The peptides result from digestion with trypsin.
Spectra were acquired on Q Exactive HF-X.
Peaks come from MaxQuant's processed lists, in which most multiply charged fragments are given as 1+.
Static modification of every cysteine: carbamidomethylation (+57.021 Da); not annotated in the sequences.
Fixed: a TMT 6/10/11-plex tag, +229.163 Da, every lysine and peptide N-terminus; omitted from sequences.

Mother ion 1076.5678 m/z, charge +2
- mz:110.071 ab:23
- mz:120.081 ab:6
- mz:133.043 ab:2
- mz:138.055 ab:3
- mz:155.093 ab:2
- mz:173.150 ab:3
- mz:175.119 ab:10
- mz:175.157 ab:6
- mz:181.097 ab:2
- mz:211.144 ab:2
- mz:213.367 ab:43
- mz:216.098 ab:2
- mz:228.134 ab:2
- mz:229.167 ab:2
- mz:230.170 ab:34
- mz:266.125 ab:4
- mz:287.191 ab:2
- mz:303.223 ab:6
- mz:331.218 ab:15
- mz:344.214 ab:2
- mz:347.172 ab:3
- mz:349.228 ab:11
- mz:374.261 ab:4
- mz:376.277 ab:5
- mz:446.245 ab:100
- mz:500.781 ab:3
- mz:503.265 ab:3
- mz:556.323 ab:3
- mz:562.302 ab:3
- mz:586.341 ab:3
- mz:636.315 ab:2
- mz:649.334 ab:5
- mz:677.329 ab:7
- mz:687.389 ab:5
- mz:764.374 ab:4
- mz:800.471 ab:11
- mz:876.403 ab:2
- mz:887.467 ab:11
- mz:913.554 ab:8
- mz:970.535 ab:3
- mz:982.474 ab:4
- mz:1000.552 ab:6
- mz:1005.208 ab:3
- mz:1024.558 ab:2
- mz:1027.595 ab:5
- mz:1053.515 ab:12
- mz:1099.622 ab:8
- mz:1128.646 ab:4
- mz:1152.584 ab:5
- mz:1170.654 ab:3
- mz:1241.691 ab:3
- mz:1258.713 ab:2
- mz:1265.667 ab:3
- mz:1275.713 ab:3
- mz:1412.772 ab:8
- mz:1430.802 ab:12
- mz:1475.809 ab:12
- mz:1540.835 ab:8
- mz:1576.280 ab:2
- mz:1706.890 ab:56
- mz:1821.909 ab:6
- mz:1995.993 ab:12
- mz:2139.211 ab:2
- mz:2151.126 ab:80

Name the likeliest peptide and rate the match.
{"TN(deam)GSSPLLVAAFGACSLTR": "99%"}

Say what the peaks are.
175.119 is y1, 636.315 is y5, 764.374 is y7, 982.474 is y9, 1053.515 is y10, 1152.584 is y11, 1265.667 is y12, 1475.809 is y14, 1706.890 is y17, 1821.909 is y18, 331.218 is b1, 446.245 is b2, 503.265 is b3, 677.329 is b5, 887.467 is b7, 1000.552 is b8, 1099.622 is b9, 1170.654 is b10, 1241.691 is b11, 303.223 is a1, 649.334 is a5, 211.144 is int. PL, 347.172 is int. AAFG, 120.081 is Imm-F, 133.043 is Imm-C(cam), 230.170 is whole tag

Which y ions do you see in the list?
y1, y5, y7, y9, y10, y11, y12, y14, y17 and y18.